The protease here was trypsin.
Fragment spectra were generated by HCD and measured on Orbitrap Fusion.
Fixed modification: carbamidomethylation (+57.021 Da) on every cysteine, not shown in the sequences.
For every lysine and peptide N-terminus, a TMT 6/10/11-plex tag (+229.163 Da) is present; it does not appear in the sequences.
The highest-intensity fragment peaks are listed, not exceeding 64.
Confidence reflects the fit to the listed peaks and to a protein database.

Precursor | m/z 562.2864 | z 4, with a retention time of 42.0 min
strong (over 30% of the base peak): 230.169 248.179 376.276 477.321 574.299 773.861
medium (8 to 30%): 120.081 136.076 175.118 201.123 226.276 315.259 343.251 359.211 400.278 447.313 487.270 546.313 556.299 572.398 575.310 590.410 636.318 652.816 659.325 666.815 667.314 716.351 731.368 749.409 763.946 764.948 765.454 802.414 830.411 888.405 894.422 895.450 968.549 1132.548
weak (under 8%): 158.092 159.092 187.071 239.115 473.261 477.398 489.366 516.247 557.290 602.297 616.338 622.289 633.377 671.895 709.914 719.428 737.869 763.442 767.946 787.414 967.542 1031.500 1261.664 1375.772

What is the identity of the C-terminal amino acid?
The residue is arginine (R).

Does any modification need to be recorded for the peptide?
No, none.

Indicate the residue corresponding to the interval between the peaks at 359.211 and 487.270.
The two peaks differ by 128.059; this matches glutamine (Q), residue mass 128.059.

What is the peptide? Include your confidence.
EQSLDALQTHYDELQAR, probability 99%

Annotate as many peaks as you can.
230.169: intact tag; 574.299: b(3); 175.118: y(1); 487.270: b(2); 894.422: y(7); 136.076: imm Y; 546.313: a(3); 731.368: y(6); 556.299: b(3)-H2O; 359.211: b(1); 1132.548: y(9); 802.414: b(5); 616.338: y(5); 1031.500: y(8); 158.092: y(1)-NH3; 516.247: y(8)^2; 622.289: y(10)-NH3^2

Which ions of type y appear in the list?
y1, y5, y6, y7, y8 and y9.

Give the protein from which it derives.
Golgin subfamily A member 3 (GOLGA3, Q08378), residues 737 to 753.

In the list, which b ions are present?
b1, b2, b3 and b5.

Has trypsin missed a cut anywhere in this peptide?
Zero missed sites.